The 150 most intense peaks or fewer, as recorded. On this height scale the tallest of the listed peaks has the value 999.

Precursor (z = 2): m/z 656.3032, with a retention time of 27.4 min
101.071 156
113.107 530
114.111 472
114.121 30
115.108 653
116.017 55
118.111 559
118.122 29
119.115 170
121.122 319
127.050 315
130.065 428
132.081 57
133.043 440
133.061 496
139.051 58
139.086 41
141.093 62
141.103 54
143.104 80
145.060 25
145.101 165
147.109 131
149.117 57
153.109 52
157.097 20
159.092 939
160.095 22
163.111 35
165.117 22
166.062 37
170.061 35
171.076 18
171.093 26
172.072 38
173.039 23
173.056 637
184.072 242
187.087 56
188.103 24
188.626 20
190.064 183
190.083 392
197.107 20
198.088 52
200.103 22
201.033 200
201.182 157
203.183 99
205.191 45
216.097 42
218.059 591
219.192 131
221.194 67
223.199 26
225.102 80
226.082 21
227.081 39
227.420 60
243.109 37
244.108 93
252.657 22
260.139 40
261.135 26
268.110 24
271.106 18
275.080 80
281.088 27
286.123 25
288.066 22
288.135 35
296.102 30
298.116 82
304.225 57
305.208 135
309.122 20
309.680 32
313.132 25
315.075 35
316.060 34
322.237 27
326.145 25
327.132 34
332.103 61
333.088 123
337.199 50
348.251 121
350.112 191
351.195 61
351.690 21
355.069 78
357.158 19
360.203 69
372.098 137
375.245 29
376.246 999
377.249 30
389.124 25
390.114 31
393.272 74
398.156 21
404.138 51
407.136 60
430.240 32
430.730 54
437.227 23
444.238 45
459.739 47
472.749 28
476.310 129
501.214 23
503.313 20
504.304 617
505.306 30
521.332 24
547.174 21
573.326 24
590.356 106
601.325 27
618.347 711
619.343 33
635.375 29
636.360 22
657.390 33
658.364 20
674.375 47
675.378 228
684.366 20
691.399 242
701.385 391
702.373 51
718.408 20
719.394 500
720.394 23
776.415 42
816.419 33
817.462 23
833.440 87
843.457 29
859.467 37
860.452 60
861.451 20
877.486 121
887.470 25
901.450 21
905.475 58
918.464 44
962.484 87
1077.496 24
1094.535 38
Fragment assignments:
- y_1, 133.061
- y_2, 190.083
- y_3, 350.112
- y_4, 407.136
- b_1, 376.246
- b_2, 504.304
- b_3, 618.347
- b_4, 719.394
- b_5, 905.475
- b_6, 962.484
- y_2-H2O, 172.072
- y_2-NH3, 173.056
- y_3-H2O, 332.103
- y_3-NH3, 333.088
- y_4-H2O, 389.124
- y_4-NH3, 390.114
- b_3-NH3, 601.325
- b_4-H2O, 701.385
- b_4-NH3, 702.373
- b_5-H2O, 887.470
- a_1, 348.251
- a_2, 476.310
- a_3, 590.356
- a_4, 691.399
- int. NT-CO, 188.103
- int. GC[Carbamidomethyl]-CO, 190.064
- int. NT-H2O, 198.088
- int. NT, 216.097
- int. GC[Carbamidomethyl], 218.059
- int. QN, 243.109
- int. WG, 244.108
- int. TW-CO, 260.139
- int. GC[Carbamidomethyl]G, 275.080
- int. TW, 288.135
- int. WGC[Carbamidomethyl], 404.138
- imm Q, 101.071
- imm C(cam), 133.043
- imm W, 159.092
- tag ion, 305.208
- reporter ion, 113.107
- reporter ion, 114.111
- reporter ion, 114.121
- reporter ion, 115.108
- reporter ion, 118.111
- reporter ion, 118.122
- reporter ion, 119.115
- reporter ion, 121.122
- imm W isotope, 160.095
- b_1 isotope, 377.249
- b_2 isotope, 505.306
- b_4 isotope, 720.394
Best candidate: [iTRAQ8plex]-AQNTWGC[Carbamidomethyl]GN
Estimated probability: 99%
Mods: an iTRAQ 8-plex tag on the N-terminus and carbamidomethylation on C7; Calculated monoisotopic mass: 1310.5980 Da; Precursor mass error: -4.7 ppm; Share of listed intensity explained: 68%; Bonds covered: 8 of 8; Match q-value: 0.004; Measured neutral mass: 1310.592 Da; Termini: one end was not made by the enzyme; Residues the ladder does not order: none

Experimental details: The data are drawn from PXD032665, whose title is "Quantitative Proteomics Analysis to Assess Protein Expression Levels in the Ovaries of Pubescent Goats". Species: Capra hircus. The sample: strain: Anhui white goat; material: ovary; itraq mix: prepubertal and pubertal ovaries. For digestion, trypsin was used. Run on Q Exactive HF.